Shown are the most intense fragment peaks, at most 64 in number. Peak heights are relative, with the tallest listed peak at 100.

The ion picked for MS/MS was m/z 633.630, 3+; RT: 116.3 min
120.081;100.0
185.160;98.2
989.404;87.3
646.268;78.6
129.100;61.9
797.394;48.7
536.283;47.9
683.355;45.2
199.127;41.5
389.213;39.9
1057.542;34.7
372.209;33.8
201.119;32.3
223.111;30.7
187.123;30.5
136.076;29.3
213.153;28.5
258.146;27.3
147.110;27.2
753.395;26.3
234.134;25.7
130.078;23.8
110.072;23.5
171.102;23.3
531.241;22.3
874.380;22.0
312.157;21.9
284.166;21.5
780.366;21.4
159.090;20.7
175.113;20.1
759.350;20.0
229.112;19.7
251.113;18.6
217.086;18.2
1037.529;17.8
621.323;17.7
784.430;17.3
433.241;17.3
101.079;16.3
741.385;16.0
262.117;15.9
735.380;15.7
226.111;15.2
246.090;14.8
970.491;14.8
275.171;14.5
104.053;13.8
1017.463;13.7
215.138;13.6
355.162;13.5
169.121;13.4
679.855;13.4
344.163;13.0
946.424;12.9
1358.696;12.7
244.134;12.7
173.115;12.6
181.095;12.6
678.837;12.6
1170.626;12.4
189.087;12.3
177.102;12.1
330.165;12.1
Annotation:
- 275.171: y2 +QK
- 389.213: y3 +N
- 536.283: y4 +F
- 683.355: y5 +F
- 797.394: y6 +N
- 531.241: b5
- 646.268: b6 +D
- 759.350: b7 +L
- 874.380: b8 +D
- 989.404: b9 +D
- 258.146: y2-NH3
- 780.366: y6-NH3
- 120.081: F immonium
Potential peptides:
1. KDATDDLDDLNFFNQK, probability 99%
PTMs: none
Monoisotopic mass: 1897.8694 Da
Matched intensity: 34%
Backbone bonds with an ion: 10 of 15
Neutral mass: 1897.868 Da

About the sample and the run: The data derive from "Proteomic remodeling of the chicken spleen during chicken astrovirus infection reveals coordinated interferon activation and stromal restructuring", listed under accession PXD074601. Source organism: Gallus gallus. The sample: strain: specific-pathogen-free White Leghorn; material: spleen; time: 4 days post-infection. Digestion was done with trypsin. For these measurements the instrument was Q Exactive.